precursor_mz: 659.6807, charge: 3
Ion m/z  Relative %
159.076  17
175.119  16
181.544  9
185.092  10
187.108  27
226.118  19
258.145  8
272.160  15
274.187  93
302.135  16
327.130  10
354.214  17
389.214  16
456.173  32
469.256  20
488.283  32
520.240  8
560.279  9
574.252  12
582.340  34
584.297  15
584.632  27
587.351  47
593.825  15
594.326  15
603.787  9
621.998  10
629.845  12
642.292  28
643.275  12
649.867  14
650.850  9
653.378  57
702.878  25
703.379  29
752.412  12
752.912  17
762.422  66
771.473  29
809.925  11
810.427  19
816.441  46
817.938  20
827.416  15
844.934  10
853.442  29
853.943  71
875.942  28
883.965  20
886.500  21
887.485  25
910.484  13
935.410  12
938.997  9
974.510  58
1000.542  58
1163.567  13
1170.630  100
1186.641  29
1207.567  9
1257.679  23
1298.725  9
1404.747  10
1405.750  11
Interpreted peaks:
175.119: y1
274.187: y2
389.214: y3
488.283: y4
587.351: y5
771.473: y7
886.500: y8
1000.542: y9
1186.641: y10
593.825: y10 2+
1257.679: y11
1404.747: y12
702.878: y12 2+
752.412: y13 2+
809.925: y14 2+
853.442: y15 2+
159.076: b2
272.160: b3
603.787: b11 2+
844.934: y15-NH3 2+
258.145: internal-GIS
302.135: internal-SDV
594.326: y10 2+ isotope
703.379: y12 2+ isotope
752.912: y13 2+ isotope
810.427: y14 2+ isotope
1405.750: y12 isotope
Match: TGISDVFAK[+58.0055]NDLAVVDVR
Conf.: favoured, 75%
Runners-up: nothing close

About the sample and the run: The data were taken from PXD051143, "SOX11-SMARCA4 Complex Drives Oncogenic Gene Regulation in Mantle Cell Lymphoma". The analysed material came from Homo sapiens. Experimental condition: strain: JVM2; material: nuclear protein extract; genotype: BioID2-SOX11 fusion; treatment: doxycycline 0.1 ug/mL and biotin 50 uM; time: 24 h; extract: streptavidin pull-down of biotinylated proteins. The digesting enzyme was trypsin. Run on Orbitrap Fusion Lumos, fragmented with HCD.